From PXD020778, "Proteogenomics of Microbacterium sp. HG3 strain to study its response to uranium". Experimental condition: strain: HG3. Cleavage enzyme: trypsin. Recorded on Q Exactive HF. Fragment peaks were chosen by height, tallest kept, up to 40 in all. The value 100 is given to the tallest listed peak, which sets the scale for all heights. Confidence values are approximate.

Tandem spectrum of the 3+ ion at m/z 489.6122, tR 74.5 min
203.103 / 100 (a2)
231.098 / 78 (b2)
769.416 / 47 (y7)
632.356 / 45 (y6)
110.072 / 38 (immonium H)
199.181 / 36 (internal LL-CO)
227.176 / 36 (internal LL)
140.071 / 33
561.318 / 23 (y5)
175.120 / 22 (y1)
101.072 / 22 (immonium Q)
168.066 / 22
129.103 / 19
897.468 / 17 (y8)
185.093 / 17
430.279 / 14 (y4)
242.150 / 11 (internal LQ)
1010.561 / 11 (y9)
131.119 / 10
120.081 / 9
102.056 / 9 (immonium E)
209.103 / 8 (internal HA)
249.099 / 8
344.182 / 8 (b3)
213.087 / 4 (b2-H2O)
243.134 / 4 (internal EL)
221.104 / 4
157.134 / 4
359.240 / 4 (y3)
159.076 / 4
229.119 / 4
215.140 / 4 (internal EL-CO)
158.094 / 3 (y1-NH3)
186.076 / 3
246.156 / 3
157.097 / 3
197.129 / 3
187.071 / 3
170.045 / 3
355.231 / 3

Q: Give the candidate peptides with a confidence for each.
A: TELLLQHAMAALR - 0.99

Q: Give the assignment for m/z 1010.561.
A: The m/z 1010.561 peak is y9, meaning the last 9 residues (LQHAMAALR), charge 1+.

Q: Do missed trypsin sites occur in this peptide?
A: Missed cleavages: none.

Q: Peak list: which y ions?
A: y1, y3, y4, y5, y6, y7, y8 and y9.